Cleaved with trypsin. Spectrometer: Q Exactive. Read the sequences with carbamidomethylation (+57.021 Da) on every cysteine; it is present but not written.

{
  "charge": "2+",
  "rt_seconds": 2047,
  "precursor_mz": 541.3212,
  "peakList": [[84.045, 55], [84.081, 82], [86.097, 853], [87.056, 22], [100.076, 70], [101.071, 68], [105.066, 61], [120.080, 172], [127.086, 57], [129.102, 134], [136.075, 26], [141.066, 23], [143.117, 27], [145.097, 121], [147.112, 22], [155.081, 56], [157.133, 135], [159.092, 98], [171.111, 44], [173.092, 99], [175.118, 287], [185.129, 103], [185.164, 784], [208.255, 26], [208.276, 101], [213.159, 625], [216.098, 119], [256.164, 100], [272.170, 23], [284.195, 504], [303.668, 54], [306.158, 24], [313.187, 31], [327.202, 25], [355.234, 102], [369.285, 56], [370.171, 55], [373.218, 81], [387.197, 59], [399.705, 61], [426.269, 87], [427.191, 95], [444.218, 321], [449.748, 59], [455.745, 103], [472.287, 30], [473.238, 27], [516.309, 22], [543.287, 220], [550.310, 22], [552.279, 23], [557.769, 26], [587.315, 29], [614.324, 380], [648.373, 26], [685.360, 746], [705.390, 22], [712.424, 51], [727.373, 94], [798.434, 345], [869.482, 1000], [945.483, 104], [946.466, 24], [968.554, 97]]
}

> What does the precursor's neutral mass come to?
By the relation M = (m/z − 1.00728) × 2, M is 1080.628 Da.

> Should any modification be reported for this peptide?
No, nothing to report.

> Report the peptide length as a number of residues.
Residue count: 11.

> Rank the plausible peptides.
IVAIAAVGPDR (99%)

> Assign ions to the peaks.
86.097 -> imm L/I, 127.086 -> int GP-CO, 143.117 -> int VA-CO, 155.081 -> int GP, 157.133 -> int AI-CO, 171.111 -> int VA, 175.118 -> y_1, 185.129 -> int AI, 185.164 -> a_2, 213.159 -> b_2, 256.164 -> int AIA, 284.195 -> b_3, 327.202 -> int AIAA, 355.234 -> int VAIA, 370.171 -> y_3-NH3, 387.197 -> y_3, 427.191 -> y_4-NH3, 444.218 -> y_4, 543.287 -> y_5, 614.324 -> y_6, 685.360 -> y_7, 869.482 -> y_9, 968.554 -> y_10

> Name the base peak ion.
Peak at m/z 869.482, assigned y_9: the last 9 residues (AIAAVGPDR), charge 1+.